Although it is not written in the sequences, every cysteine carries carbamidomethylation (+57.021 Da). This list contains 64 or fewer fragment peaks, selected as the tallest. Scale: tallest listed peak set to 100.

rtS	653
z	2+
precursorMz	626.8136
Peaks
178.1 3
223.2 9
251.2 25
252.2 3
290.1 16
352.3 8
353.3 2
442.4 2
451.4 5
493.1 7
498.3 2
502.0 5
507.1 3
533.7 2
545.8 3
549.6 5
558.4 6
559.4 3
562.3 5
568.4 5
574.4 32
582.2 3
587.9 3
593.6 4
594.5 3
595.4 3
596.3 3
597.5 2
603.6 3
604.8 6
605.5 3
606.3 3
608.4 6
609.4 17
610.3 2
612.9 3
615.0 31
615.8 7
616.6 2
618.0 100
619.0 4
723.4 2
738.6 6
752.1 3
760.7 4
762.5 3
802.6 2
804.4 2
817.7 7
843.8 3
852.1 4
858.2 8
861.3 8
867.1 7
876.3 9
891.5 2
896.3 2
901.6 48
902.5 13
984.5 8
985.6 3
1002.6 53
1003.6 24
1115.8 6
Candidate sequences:
1) HLTPNTNHYR | 0.90
Mods: none; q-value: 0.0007; Taxon: Staphylococcus aureus
Ion assignments:
804.4 → y6
901.6 → y7
1002.6 → y8
1115.8 → y9
558.4 → y9++
251.2 → b2
352.3 → b3
984.5 → y8-H2O
223.2 → a2
618.0 → parent-H2O++
353.3 → b3 isotope
902.5 → y7 isotope
985.6 → y8-H2O isotope
1003.6 → y8 isotope

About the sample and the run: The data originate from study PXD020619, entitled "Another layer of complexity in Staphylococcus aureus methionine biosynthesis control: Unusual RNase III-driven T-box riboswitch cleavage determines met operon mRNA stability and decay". Derived from Staphylococcus aureus subsp. aureus str. Newman. Sample details: strain: Newman; material: cells; medium: chemically defined medium without methionine; treatment: methionine addition after methionine deprivation; dose: 10 mM methionine; time: 60 min after methionine addition; method: Orbitrap Elite, label-free. Digestion enzyme: trypsin. The method of fragmentation was CID. Fragment masses are of low resolution, good to about 0.5 m/z.